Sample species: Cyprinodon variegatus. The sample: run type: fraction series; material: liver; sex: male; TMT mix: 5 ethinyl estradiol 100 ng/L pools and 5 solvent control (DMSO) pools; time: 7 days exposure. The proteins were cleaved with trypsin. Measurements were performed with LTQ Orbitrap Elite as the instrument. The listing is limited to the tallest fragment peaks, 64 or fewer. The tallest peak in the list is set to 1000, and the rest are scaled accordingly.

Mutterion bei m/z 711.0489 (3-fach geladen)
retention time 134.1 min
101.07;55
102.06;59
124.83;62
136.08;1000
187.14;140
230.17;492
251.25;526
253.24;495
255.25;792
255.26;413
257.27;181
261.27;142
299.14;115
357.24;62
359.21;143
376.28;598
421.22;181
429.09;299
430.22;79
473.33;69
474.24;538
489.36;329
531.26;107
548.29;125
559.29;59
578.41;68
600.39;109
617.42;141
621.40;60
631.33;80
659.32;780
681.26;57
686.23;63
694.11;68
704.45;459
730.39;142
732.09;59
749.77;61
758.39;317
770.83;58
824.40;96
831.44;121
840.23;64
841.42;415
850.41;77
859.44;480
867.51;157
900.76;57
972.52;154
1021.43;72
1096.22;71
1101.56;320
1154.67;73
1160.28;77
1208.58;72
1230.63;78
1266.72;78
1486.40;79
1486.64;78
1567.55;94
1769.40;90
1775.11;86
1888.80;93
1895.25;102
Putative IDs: {"[TMT6plex]-EN[Deamidated]GQVTIEYYSQLK[TMT6plex]": "99%"}
Molecular formula: C90[13C]8H153N19[15N]2O31 | Precursor mass error: -0.1 ppm | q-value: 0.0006 | Taxon: Cyprinodon variegatus
Fragment assignments: 136.08 -> Y immonium; 659.32 -> b4; 376.28 -> y1; 474.24 -> b2; 230.17 -> cleaved tag; 859.44 -> b6; 704.45 -> y4; 841.42 -> b6-H2O; 489.36 -> y2; 1101.56 -> b8; 758.39 -> b5; 867.51 -> y5; 972.52 -> b7; 359.21 -> b1; 730.39 -> a5; 617.42 -> y3; 831.44 -> a6; 600.39 -> y3-NH3; 531.26 -> b3; 631.33 -> a4; 102.06 -> E immonium; 101.07 -> Q immonium